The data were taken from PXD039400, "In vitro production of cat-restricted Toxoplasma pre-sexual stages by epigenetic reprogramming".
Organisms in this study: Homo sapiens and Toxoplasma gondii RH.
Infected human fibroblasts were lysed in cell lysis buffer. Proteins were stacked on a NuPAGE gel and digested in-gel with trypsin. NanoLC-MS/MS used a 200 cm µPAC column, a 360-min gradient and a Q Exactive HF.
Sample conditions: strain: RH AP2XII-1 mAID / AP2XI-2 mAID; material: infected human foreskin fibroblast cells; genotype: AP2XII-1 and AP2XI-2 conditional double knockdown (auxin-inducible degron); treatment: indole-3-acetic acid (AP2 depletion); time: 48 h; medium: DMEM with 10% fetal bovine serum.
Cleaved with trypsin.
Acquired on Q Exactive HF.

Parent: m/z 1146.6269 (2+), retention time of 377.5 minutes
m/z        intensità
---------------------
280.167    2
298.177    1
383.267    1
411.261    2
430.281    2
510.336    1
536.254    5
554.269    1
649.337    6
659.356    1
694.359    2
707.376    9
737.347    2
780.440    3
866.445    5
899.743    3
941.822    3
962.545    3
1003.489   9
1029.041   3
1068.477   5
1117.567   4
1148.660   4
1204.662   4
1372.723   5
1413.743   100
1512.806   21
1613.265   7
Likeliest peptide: C[Pyro-carbamidomethyl]LLPSLLVPSLLHGTYDAALR
Estimated probability: 35%
Neutral mass: 2291.239 Da
Annotation: y4 at 430.281 | y8 at 866.445 | y9 at 1003.489 | y13 at 1413.743 | y13++ at 707.376 | y14 at 1512.806 | b5 at 554.269 | b7 at 780.440 | b5-H2O at 536.254 | b6-H2O at 649.337 | internal LPS-H2O at 280.167 | internal LPS at 298.177 | internal LLPS at 411.261